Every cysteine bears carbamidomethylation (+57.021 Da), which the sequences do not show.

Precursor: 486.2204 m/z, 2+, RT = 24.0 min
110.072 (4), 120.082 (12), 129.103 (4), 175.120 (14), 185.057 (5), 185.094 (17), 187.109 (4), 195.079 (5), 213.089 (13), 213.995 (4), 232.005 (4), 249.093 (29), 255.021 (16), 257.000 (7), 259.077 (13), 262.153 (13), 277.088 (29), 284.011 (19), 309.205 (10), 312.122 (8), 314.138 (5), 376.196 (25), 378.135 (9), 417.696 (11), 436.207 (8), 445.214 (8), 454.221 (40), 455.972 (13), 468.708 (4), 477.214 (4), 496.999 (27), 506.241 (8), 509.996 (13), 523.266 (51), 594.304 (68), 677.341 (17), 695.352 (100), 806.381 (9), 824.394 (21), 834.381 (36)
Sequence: M(ox)ETAFNSR
Estimated probability: 99%
Mods: oxidation on M1; Formula: C39H62N12O15S; Calculated mass: 970.4178 Da; Protein: Synaptotagmin-16 (SYT16, Q17RD7); Location: 307-314; Protein's organism: Homo sapiens; Observed mass: 970.426 Da; Stretches of unproven order: none
Peak annotations: 120.082 imm F, 175.120 y1, 213.089 b2-CH4SO, 249.093 a2, 259.077 b2-H2O, 262.153 y2, 277.088 b2, 314.138 b3-CH4SO, 376.196 y3, 378.135 b3, 454.221 p-CH4SO^2+, 477.214 p-H2O^2+, 506.241 y4-NH3, 523.266 y4, 594.304 y5, 677.341 y6-H2O, 695.352 y6, 806.381 y7-H2O, 824.394 y7

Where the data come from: This one is from Homo sapiens. Fragmentation technique: HCD.